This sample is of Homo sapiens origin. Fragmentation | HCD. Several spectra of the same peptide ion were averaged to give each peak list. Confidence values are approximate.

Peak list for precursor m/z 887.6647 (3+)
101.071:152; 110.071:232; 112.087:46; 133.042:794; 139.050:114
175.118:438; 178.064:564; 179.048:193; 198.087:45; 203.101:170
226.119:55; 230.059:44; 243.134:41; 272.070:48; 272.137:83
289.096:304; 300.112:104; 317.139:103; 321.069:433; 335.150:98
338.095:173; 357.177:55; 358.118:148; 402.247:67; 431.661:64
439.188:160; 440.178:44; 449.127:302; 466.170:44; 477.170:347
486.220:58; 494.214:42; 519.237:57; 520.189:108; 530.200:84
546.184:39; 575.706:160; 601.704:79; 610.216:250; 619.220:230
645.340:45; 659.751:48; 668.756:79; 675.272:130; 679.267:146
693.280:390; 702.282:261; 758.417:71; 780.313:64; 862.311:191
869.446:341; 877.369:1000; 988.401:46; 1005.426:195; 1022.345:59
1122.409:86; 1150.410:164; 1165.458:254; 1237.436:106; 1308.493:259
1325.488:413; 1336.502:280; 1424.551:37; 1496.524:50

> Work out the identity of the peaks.
101.071	immonium Q
112.087	immonium R-17
133.042	a1
203.101	y2
226.119	internal-PQ
289.096	internal-QC[Carbamidomethyl]
317.139	internal-C[Carbamidomethyl]R
321.069	b2
431.661	b6^2
439.188	y7^2
449.127	internal-QC[Carbamidomethyl]C[Carbamidomethyl]
477.170	b3
494.214	y8-18^2
519.237	y4
546.184	internal-PQC[Carbamidomethyl]C[Carbamidomethyl]
575.706	b8^2
610.216	b9-18^2
619.220	b9^2
659.751	b10-18^2
668.756	b10^2
675.272	internal-PTC[Carbamidomethyl]C[Carbamidomethyl]R
679.267	y5
702.282	b5
780.313	y6
862.311	b6
877.369	y7
988.401	y8-17
1005.426	y8
1022.345	b7
1122.409	a8
1150.410	b8
1165.458	y9
1237.436	b9
1308.493	a10
1325.488	y10
1336.502	b10
1424.551	y11
1496.524	b11

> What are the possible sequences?
C[Carbamidomethyl]C[Carbamidomethyl]RPQC[Carbamidomethyl]C[Carbamidomethyl]QSVC[Carbamidomethyl]C[Carbamidomethyl]QPTC[Carbamidomethyl]C[Carbamidomethyl]RPS
Certainty: 99%